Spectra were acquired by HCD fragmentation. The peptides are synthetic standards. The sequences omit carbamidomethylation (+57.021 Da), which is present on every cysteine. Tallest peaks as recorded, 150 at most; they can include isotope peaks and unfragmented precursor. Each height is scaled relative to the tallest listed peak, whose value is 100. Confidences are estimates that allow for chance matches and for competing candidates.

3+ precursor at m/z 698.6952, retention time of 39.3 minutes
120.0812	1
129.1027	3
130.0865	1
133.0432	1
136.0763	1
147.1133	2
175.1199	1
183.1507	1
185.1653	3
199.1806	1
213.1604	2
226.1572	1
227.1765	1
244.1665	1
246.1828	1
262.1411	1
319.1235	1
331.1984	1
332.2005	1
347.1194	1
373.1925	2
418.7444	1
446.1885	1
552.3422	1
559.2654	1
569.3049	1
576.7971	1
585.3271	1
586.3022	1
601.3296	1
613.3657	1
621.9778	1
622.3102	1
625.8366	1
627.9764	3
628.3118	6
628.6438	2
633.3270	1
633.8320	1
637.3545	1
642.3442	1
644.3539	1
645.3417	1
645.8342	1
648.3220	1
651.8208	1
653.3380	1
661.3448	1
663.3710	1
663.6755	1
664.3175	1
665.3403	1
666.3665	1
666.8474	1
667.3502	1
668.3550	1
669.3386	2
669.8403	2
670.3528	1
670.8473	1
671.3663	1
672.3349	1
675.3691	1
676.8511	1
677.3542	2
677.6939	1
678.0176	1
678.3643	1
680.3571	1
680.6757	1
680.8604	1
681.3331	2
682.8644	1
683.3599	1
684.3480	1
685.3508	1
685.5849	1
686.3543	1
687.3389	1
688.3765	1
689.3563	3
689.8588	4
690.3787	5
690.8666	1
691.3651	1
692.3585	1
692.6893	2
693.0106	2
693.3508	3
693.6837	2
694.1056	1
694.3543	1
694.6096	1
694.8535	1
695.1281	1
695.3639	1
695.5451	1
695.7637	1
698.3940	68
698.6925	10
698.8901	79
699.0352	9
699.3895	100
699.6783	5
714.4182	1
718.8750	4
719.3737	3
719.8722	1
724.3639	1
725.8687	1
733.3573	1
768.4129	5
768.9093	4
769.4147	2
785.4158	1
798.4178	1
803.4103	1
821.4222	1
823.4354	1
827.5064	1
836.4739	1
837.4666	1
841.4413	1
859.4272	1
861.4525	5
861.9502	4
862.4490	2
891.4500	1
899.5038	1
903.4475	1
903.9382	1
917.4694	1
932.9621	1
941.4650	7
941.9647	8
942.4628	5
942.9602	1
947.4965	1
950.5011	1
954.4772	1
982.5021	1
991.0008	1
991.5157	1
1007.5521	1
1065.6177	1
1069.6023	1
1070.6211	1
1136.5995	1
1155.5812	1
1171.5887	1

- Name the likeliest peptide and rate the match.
  1. LVCWVVSNWNPEHARVK (0.99)

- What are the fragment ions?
  precursor+++ 698.69 | y15++ isotope 941.96 | y15++ 941.47 | y15+++ isotope 628.31 | y14++ 861.45 | y13++ 768.41 | y15++ 2nd isotope 942.46 | y13++ isotope 768.91 | y14++ isotope 861.95 | y12++ 718.88 | y15+++ 627.98 | precursor-NH3+++ isotope 693.35 | a2 185.17 | y12++ isotope 719.37 | y1-H2O 129.10 | y15+++ 2nd isotope 628.64 | y11++ 669.34 | y14++ 2nd isotope 862.45 | precursor-NH3+++ 693.01 | b3 373.19 | y1 147.11 | b2 213.16 | precursor-H2O+++ 692.69 | y11++ isotope 669.84 | precursor-NH3+++ 2nd isotope 693.68 | y13++ 2nd isotope 769.41 | y12++ 2nd isotope 719.87 | y9 1136.60 | y15++ 3rd isotope 942.96 | Imm-C(cam) 133.04 | y15-NH3++ 932.96 | y7 836.47 | y10++ 625.84 | y7++ 418.74 | b4 559.27 | y1-NH3 130.09 | y16++ 991.00 | internal VCW 446.19 | y16-NH3++ 982.50 | y2 246.18